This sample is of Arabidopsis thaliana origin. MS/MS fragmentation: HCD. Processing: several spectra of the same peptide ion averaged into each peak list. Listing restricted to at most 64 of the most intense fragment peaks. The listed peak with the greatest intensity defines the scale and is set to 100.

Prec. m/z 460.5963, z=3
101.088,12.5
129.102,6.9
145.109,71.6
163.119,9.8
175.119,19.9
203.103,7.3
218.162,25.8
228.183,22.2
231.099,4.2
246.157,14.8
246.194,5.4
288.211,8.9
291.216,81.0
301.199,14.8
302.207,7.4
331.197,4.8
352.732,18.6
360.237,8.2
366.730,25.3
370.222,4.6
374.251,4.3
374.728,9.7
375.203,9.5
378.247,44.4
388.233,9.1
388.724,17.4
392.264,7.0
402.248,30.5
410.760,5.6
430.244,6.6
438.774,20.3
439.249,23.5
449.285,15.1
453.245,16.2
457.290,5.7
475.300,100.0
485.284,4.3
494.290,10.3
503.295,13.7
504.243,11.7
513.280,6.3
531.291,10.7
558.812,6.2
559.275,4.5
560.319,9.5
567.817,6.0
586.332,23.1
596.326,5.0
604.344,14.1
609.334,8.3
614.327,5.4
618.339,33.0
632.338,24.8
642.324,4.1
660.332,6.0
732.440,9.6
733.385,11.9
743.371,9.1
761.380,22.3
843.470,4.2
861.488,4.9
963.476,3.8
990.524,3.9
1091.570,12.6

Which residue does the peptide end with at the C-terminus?
K = lysine.

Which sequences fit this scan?
(itraq4)-TEEK(itraq4)EPSK(itraq4)
How sure: 99%

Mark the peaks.
291.216,y1
378.247,y2
475.300,y3
604.344,y4
438.774,y5^2
503.295,y6^2
567.817,y7^2
246.157,b1
375.203,b2
504.243,b3
388.724,b4^2
453.245,b5^2
360.237,y2-H2O
457.290,y3-H2O
586.332,y4-H2O
494.290,y6-H2O^2
558.812,y7-H2O^2
218.162,a1
374.251,internal EK(itraq4)-CO
402.248,internal EK(itraq4)
513.280,internal EEK(itraq4)-H2O
531.291,internal EEK(itraq4)
660.332,internal EEK(itraq4)E
145.109,intact tag

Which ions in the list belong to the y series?
y1, y2, y3, y4, y5, y6 and y7.

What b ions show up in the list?
b1, b2, b3, b4 and b5.

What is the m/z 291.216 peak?
m/z 291.216 = y1; the last residue (K), charge 1+.